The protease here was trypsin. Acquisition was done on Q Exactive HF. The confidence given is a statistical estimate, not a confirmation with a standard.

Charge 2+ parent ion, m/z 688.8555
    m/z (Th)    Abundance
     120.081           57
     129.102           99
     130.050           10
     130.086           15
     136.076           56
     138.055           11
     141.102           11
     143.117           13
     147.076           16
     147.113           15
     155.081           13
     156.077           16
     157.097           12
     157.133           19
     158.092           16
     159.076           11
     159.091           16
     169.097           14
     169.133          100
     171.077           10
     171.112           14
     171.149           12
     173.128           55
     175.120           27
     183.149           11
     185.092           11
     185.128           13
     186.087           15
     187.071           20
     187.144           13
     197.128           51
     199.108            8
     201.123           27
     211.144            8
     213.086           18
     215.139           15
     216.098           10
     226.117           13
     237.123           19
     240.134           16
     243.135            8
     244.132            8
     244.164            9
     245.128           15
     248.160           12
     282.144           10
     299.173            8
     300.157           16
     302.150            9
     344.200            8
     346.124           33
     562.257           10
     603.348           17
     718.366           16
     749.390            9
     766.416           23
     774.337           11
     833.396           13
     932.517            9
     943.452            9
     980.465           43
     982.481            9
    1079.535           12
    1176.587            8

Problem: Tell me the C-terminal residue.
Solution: It is lysine (K).

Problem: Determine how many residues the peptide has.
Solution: It has 13 residues.

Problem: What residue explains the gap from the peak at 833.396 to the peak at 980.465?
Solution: Difference 147.069, in line with phenylalanine (F) (residue mass 147.068).

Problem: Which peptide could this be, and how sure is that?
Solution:
- TVPVFDDAGQVTK | secure

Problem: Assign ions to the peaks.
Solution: 147.113 y1 | 248.160 y2 | 603.348 y6 | 718.366 y7 | 833.396 y8 | 980.465 y9 | 1079.535 y10 | 1176.587 y11 | 201.123 b2 | 129.102 y1-H2O | 130.086 y1-NH3 | 173.128 a2 | 120.081 imm. F

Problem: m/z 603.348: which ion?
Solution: m/z 603.348 is y6: the last 6 residues (AGQVTK), charge 1+.

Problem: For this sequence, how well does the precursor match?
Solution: Computed m/z 688.8564, giving -1.4 ppm error.

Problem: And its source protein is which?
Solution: Dihydrolipoamide acetyltransferase component of pyruvate dehydrogenase complex (IFM46972_01406, A0A8H3N630, Aspergillus udagawae), residues 418 to 430 (other genes whose proteins hold it: 6).

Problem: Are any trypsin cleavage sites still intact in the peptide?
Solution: No.